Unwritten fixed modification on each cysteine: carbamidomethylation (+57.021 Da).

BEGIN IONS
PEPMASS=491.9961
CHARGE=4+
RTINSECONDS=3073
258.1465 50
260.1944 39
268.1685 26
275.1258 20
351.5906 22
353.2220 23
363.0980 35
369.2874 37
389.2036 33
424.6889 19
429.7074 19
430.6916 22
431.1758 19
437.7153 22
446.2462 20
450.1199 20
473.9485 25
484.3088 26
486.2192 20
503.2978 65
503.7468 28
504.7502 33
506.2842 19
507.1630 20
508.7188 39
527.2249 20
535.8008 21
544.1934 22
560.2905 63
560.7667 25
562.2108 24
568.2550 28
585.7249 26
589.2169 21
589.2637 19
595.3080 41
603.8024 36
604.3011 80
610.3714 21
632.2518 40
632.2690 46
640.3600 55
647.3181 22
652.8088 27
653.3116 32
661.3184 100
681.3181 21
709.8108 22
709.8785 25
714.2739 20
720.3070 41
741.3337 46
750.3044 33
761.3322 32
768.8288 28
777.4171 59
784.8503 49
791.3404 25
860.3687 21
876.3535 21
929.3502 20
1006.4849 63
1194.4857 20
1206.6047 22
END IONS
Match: LIGLSCDSLDNHHGWIK
Chance of being right: 50%
Other possibilities: LIGLSCDSIDNHHGWIK (confidence 50%)
The I/L forms fit the peaks equally well.
Precursor neutral mass: 1963.955 Da
Fragment assignments (best match): 661.3184 y11(2+), 503.2978 y4, 560.2905 y9(2+), 1006.4849 y8, 777.4171 y6, 640.3600 y5, 258.1465 int GLS, 784.8503 y13(2+), 741.3337 y12(2+), 260.1944 y2, 603.8024 y10(2+), 363.0980 int SCD, 653.3116 y11-17(2+) isotope, 503.7468 y8(2+), 652.8088 y11-17(2+), 484.3088 b5, 437.7153 y7-17(2+), 1206.6047 y10, 431.1758 int DSLD

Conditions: The sample was sourced from Adineta vaga. The protease here was trypsin. MS used: timsTOF Pro.